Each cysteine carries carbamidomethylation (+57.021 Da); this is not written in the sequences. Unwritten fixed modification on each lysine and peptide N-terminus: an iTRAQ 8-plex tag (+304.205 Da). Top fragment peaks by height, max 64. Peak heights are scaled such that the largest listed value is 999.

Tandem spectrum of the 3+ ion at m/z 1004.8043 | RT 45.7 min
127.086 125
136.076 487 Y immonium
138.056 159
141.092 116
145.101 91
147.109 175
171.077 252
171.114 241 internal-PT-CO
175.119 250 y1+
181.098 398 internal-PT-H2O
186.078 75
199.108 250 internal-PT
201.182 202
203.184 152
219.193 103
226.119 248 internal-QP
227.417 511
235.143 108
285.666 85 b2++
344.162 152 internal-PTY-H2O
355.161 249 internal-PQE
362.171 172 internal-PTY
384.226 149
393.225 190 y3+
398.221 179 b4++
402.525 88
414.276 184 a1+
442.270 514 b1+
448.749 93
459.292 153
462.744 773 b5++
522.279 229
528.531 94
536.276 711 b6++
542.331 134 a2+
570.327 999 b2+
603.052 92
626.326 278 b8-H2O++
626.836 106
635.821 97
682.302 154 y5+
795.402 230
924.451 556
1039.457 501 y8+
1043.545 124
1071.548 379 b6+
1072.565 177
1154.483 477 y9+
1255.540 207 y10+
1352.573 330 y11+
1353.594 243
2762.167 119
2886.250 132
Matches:
  HQPQEFPTYVEPTN(+0.98)DEICEAFR (secure, 98%)
Mods: deamidation on N14
Precursor error: -0.1 ppm
Share of listed intensity explained: 64%
Backbone bonds with an ion: 12 of 21
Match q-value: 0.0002

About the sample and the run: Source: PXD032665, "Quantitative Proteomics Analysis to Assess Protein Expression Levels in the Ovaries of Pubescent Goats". The specimen is from Capra hircus. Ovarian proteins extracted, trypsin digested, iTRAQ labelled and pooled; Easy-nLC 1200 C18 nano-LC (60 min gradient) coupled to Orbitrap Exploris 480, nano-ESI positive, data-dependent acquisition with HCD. Experimental condition: strain: Anhui white goat; material: ovary; itraq mix: prepubertal and pubertal ovaries. The digesting enzyme was trypsin.